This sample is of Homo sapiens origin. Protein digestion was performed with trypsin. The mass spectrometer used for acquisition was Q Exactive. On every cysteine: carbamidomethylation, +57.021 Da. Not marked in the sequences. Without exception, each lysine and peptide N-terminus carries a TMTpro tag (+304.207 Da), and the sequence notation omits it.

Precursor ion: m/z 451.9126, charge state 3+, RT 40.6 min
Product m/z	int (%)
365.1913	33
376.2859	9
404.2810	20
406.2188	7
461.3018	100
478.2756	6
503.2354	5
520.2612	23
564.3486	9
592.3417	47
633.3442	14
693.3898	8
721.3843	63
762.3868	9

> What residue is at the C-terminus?
H = histidine.

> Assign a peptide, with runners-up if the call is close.
VGMEINHLH, probability 0.99

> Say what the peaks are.
m/z 406.2188: y(3)+
m/z 520.2612: y(4)+
m/z 633.3442: y(5)+
m/z 762.3868: y(6)+
m/z 404.2810: b(1)+
m/z 461.3018: b(2)+
m/z 592.3417: b(3)+
m/z 721.3843: b(4)+
m/z 503.2354: y(4)-NH3+
m/z 376.2859: a(1)+
m/z 564.3486: a(3)+
m/z 693.3898: a(4)+
m/z 365.1913: INH internal
m/z 478.2756: INHL internal

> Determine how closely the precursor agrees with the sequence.
m/z calculated: 451.9138. Resulting error: -2.6 ppm.

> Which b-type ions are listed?
b1, b2, b3 and b4.